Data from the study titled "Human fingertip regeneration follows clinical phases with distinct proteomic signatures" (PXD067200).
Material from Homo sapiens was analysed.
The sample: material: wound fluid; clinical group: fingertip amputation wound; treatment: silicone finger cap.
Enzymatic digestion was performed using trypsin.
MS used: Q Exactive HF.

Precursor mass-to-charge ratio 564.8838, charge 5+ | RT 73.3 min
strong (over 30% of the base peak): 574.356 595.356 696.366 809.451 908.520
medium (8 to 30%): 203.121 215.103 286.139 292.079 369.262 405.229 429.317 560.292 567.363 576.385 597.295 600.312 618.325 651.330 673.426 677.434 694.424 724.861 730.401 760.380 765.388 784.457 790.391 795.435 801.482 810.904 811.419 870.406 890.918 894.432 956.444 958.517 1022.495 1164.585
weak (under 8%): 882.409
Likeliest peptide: LVRPEVDVMC[+57.0215]TAFHDNEETFLK[+42.0470]K
Posterior probability: 0.25
Also possible: n/a
Neutral mass: 2819.383 Da
Ion assignments: y13++ 811.419 | b3 369.262 | b5 595.356 | b6 694.424 | b7 809.451 | b7++ 405.229 | b8 908.520 | a5 567.363